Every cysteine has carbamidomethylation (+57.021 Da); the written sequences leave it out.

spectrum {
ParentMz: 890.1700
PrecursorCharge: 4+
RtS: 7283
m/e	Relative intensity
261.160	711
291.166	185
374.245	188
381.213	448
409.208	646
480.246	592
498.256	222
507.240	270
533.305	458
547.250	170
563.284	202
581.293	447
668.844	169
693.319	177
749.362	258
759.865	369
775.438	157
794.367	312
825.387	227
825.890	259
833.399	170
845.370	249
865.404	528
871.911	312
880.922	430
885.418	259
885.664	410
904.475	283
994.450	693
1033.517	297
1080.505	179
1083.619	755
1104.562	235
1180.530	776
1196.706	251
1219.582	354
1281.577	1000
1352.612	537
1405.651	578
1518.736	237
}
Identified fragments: 291.166 (y3), 507.240 (y5), 693.319 (y6), 794.367 (y7), 865.404 (y8), 994.450 (y9), 1180.530 (y10), 1281.577 (y11), 1352.612 (y12), 825.387 (y15++), 885.664 (prec-H2O++++), 825.890 (y15++ 13C)
Candidate: EELMVLSSNSMSLTTREPSLATWEATWSEGSK
Match confidence: strong, 90%
Modified residues: none; Chemical formula: C152H241N39O55S2; Monoisotopic mass: 3556.6702 Da; Error: -5.4 ppm; Bonds covered: 10 of 31; Protein's organism: Homo sapiens; Measured neutral mass: 3556.651 Da; Order not fixed by the main ion series: E1-E17, P18-L20, S28-E29, G30-K32

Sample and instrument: The sample originates from Homo sapiens. Experimental condition: material: glioblastoma cell line cells. Spectra were acquired by HCD fragmentation.